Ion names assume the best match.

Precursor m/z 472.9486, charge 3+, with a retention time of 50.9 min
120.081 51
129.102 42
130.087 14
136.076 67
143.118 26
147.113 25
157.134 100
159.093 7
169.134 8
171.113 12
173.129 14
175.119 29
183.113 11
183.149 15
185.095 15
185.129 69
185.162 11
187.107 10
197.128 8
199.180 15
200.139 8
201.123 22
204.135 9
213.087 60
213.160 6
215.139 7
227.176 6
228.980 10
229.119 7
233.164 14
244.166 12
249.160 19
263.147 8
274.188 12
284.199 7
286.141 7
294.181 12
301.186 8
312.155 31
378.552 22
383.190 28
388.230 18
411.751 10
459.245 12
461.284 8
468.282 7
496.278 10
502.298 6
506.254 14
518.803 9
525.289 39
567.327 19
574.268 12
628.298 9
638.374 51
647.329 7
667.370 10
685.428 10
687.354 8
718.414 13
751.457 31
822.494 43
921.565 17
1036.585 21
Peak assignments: a(2) at 157.13, y(1) at 175.12, b(2) at 185.13, y(4)^2 at 263.15, b(3) at 284.20, internal DVA at 286.14, internal VPD at 312.16, y(10)^3 at 378.55, internal PDVA at 383.19, y(3) at 388.23, y(7)^2 at 411.75, y(8)^2 at 461.28, a(5) at 468.28, b(5) at 496.28, y(9)^2 at 518.80, y(4) at 525.29, y(10)^2 at 567.33, y(5) at 638.37, y(6) at 751.46, y(7) at 822.49, y(8) at 921.57, y(9) at 1036.59
Interpretation: AIVPDVAIIHVNR - 99%
Mods: none; Molecular formula: C64H109N19O17; Precursor error: -0.6 ppm; Cleavages seen: 10 of 12; Order taken from the database: A1-I2, V11-N12

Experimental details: The sample: organism: Metallosphaera javensis; material: whole cells; treatment: none (host monoculture). Digestion was done with trypsin. The spectra come from Orbitrap Exploris 480, and fragmentation was by HCD.